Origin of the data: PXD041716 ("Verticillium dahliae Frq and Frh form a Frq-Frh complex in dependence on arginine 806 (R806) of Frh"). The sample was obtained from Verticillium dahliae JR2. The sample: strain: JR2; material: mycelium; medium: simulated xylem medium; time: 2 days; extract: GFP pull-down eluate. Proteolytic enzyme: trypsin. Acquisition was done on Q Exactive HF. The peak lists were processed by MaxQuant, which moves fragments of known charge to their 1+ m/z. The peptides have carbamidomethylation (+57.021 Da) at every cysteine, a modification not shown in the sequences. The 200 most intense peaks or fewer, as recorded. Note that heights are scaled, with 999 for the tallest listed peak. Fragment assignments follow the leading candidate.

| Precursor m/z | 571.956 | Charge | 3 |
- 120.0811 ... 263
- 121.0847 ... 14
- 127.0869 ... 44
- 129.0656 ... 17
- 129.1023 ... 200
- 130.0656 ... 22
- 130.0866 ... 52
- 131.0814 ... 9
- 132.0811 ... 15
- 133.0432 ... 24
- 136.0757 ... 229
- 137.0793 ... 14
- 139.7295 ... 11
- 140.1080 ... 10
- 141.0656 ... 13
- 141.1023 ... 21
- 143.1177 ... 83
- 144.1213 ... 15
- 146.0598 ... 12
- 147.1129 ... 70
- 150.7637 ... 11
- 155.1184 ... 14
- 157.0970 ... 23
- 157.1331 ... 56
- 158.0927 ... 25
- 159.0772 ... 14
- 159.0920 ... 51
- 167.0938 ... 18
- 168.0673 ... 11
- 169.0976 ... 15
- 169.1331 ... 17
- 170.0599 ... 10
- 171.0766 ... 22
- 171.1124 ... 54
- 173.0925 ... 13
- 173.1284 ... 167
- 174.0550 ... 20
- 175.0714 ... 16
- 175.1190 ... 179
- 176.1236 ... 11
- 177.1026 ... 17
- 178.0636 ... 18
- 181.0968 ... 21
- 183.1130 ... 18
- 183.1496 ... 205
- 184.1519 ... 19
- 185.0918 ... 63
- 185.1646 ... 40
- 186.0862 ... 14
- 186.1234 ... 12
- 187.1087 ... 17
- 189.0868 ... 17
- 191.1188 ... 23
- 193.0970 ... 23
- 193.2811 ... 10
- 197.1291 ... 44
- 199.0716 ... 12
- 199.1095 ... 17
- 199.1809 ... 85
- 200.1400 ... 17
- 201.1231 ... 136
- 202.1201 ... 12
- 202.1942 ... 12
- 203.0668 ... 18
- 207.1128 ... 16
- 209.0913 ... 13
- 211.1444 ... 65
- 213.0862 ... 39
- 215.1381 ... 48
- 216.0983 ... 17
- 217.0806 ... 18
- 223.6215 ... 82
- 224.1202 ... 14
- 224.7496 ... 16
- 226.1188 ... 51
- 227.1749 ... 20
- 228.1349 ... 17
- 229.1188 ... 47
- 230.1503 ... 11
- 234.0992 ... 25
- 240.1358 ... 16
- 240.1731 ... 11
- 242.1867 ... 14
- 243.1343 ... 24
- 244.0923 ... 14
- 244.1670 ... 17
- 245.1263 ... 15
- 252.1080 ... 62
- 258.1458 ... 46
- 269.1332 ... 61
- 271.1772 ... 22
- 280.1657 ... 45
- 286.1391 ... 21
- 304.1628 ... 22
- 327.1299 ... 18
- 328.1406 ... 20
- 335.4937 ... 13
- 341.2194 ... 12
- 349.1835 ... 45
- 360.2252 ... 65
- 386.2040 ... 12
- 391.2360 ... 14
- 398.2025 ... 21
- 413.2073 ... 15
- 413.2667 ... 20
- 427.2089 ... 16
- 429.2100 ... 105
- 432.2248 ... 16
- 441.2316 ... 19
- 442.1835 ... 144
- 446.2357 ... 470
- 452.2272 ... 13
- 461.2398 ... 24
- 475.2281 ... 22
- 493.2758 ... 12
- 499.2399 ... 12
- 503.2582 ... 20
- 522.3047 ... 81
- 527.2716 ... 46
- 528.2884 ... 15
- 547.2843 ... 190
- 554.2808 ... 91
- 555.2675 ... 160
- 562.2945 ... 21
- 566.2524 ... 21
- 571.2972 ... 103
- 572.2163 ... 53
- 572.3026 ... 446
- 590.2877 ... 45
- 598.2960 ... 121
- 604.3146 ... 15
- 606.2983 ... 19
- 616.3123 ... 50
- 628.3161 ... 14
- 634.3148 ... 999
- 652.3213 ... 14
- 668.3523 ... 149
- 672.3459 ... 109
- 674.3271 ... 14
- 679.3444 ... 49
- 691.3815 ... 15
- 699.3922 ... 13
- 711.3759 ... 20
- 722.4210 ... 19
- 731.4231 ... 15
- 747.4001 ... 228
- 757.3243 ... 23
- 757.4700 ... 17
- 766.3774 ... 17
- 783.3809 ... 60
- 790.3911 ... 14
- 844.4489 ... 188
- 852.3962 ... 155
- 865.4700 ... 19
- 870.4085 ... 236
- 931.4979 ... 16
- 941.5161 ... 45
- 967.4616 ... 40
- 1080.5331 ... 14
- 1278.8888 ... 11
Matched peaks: 175.1190 -> y1, 349.1835 -> y3, 446.2357 -> y4, 223.6215 -> y4²⁺, 547.2843 -> y5, 634.3148 -> y6, 747.4001 -> y7, 844.4489 -> y8, 252.1080 -> b3, 442.1835 -> b4, 555.2675 -> b5, 668.3523 -> b6, 783.3809 -> b7, 870.4085 -> b8, 967.4616 -> b9, 158.0927 -> y1-NH3, 245.1263 -> y2-NH3, 429.2100 -> y4-NH3, 234.0992 -> b3-H2O, 269.1332 -> b5-H2O²⁺, 852.3962 -> b8-H2O, 475.2281 -> b9-H2O²⁺, 527.2716 -> a5, 157.0970 -> internal-SP-CO, 171.0766 -> internal-ST-H2O, 171.1124 -> internal-TP-CO, 173.1284 -> internal-IS-CO, 175.0714 -> internal-SS, 181.0968 -> internal-TP-H2O, 183.1130 -> internal-IS-H2O, 183.1496 -> internal-PI-CO, 185.0918 -> internal-SP, 189.0868 -> internal-ST, 199.1095 -> internal-TP, 199.1809 -> internal-LI-CO, 201.1231 -> internal-IS, 203.0668 -> internal-DS, 211.1444 -> internal-PI, 227.1749 -> internal-LI, 229.1188 -> internal-ID, 286.1391 -> internal-STP, 328.1406 -> internal-HW(+3.99), 159.0920 -> immonium W, 176.1236 -> y1 13C, 184.1519 -> internal-PI-CO 13C
Best hit: GGHW(+3.99)LIDSPISTPSSR
Probability: 90%
Modifications: oxidation to kynurenine on W4
Explained intensity: 55%
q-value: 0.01
Observed mass: 1712.846 Da
Residues whose order the peaks leave open: G1-H3